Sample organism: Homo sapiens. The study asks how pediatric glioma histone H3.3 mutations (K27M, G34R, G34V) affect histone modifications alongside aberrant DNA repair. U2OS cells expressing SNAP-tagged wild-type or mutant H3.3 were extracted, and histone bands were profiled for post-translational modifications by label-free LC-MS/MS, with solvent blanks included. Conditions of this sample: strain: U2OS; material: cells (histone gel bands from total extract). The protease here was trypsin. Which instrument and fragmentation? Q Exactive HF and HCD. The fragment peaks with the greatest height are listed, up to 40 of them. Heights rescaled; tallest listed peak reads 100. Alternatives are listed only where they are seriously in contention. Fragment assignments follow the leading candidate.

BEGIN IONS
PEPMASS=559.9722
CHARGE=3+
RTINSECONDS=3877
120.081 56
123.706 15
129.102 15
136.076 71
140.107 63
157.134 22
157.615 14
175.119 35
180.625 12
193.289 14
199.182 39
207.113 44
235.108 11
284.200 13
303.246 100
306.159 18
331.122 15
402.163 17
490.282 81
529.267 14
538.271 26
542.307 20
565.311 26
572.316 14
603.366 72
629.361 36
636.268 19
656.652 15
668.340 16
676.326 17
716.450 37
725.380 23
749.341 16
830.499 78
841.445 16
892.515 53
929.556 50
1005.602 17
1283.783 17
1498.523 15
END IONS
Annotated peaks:
175.12,y1 +R
306.16,y2 +M
490.28,y3 +K[Propionyl]
603.37,y4 +L
716.45,y5 +L
830.50,y6 +N
929.56,y7 +V
235.11,b2 +AY
636.27,b6
749.34,b7 +I
207.11,a2
284.20,int. AIV
402.16,int. SDQA
136.08,imm. Y
Proposed peptides:
* AYSDQAIVNLLK[Propionyl]MR: 90%
PTMs: propionylation on K12
Chemical formula: C74H124N20O22S
Calculated mass: 1676.8920 Da
Precursor mass error: +1.7 ppm
Matched intensity: 45%
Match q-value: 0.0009
Source protein: Stalled ribosome sensor GCN1 (GCN1, Q92616)
Taxon: Homo sapiens